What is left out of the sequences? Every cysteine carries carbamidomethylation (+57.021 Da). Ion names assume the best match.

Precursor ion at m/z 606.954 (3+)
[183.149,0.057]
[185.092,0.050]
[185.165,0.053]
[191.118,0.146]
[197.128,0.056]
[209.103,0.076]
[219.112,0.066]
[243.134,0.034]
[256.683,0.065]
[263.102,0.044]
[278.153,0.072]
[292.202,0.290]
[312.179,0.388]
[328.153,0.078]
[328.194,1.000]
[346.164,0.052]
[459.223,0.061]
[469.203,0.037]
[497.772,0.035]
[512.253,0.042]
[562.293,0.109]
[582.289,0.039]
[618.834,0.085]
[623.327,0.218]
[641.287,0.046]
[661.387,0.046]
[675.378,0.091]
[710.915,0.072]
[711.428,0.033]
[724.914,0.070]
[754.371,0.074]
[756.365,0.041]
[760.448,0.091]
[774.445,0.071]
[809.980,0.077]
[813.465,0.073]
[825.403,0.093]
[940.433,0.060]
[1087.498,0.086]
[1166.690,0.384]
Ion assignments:
312.179 → y2 +HR
623.327 → y5 +PVD
754.371 → y6 +M
825.403 → y7 +A
940.433 → y8 +D
1087.498 → y9 +F
219.112 → b2 +AF
191.118 → a2
459.223 → internal DPVF
Peptide candidates:
* AFTTDPVFDAMPVDHR, probability 0.90
Explained intensity: 26%
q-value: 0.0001
Taxon: Leishmania mexicana

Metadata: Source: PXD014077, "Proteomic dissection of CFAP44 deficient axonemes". The origin of the sample is Leishmania mexicana MHOM/GT/2001/U1103. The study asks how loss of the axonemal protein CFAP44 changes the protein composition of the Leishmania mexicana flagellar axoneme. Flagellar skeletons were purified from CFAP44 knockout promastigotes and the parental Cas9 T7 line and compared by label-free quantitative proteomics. The sample: strain: MHOM/GT/2001/U1103 Cas9 T7; material: flagellar skeletons (axonemes) of promastigotes; genotype: parental (Cas9 T7); extract: detergent- and salt-insoluble flagellar skeleton fraction. The protease used was trypsin. Instrument: Q Exactive, HCD.